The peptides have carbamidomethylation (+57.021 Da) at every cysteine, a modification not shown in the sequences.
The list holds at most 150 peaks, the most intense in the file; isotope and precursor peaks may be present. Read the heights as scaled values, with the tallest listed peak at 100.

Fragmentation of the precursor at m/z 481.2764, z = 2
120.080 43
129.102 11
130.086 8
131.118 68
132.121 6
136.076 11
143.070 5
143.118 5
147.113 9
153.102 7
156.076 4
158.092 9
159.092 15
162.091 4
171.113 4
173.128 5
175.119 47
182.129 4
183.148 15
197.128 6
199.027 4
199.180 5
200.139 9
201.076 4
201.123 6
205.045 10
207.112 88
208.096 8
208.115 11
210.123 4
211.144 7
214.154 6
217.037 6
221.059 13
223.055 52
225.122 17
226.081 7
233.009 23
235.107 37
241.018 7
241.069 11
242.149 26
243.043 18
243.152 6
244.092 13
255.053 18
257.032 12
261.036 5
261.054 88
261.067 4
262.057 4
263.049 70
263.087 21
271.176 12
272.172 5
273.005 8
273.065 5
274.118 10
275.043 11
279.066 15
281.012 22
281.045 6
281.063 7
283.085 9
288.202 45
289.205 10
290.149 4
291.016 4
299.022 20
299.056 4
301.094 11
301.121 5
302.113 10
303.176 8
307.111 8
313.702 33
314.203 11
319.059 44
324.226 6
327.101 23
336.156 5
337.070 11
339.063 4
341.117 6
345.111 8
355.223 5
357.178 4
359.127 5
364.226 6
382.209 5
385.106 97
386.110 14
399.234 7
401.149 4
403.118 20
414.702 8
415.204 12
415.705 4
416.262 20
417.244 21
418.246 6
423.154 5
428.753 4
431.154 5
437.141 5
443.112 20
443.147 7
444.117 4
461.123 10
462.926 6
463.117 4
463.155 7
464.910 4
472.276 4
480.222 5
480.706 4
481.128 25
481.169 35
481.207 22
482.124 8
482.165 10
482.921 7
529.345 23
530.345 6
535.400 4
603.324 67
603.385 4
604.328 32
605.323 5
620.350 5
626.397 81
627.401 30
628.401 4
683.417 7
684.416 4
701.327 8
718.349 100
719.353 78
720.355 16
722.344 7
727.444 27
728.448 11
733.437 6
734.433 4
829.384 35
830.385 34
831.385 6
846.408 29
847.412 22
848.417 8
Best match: SFTPLIQR
Assignment confidence: firm
PTMs: none
Explained intensity: 22%
Cleavages seen: 6 of 7
Precursor neutral mass: 960.538 Da
Specificity: one end was not made by the enzyme
Order taken from the database: S1-F2
Interpreted peaks: y1 (175.119), y2 (303.176), y3 (416.262), y4 (529.345), y5 (626.397), y5 2+ (313.702), y6 (727.444), y6 2+ (364.226), b2 (235.107), b3 (336.156), y1-NH3 (158.092), y3-NH3 (399.234), y6-H2O 2+ (355.223), y7-H2O 2+ (428.753), a2 (207.112), internal PLI (324.226), imm. F (120.080), a2 13C (208.115), y5 2+ 13C (314.203), y4 13C (530.345), y5 13C (627.401), y5 13C2 (628.401), y6 13C (728.448)

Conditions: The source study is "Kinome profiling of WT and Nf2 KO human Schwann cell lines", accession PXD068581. Species: Homo sapiens. Recorded for this sample: strain: hTERT ipn02.3 2lambda Schwann cell line; material: cultured Schwann cells; genotype: NF2 knockout; clone: NF2 knockout clone 3; medium: DMEM with 10% fetal bovine serum; extract: multiplexed kinase inhibitor bead (MIB) enrichment. Proteins were digested with trypsin. The fragmentation method was HCD, and the measurements were made on Q Exactive HF.